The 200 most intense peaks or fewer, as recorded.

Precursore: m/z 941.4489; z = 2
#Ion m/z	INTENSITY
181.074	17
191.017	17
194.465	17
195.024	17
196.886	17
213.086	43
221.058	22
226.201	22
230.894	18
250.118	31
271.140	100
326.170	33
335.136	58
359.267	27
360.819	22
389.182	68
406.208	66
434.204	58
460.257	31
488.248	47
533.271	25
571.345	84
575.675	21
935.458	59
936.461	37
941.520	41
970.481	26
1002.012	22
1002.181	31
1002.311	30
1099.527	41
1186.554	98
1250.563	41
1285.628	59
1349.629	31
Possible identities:
  VGNYVVSEDGSGM[Oxidation]PDIVK (good, 90%)
Mods: oxidation on M13
Molecular formula: C80H128N20O30S
Theoretical neutral mass: 1880.8826 Da
Mass error: +0.3 ppm
Matched intensity: 54%
Backbone bonds with an ion: 6 of 17
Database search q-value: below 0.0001
Protein: magnesium chelatase (CT1955, H2VFJ5)
Protein positions: 128-145
Stretches of unproven order: V1-N3, S7-M13, P14-D15, I16-K18
Marked peaks: b3 at 271.140, internal PDI at 326.170, internal GNY at 335.136, y3 at 359.267, a4 at 406.208, b4 at 434.204, b5 at 533.271, y5 at 571.345, y10-CH4SO at 970.481, y11-CH4SO at 1099.527, y12-CH4SO at 1186.554, y12 at 1250.563, y13-CH4SO at 1285.628, y13 at 1349.629

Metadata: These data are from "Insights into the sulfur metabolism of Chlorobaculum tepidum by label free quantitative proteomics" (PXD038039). Sample species: Chlorobaculum tepidum TLS. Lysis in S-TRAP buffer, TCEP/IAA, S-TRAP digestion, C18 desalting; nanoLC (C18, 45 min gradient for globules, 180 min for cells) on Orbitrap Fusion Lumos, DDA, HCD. Conditions of this sample: material: whole cell lysate; time: 20 hours post incubation. Protein digestion was performed with trypsin. The peptide ions were fragmented by HCD.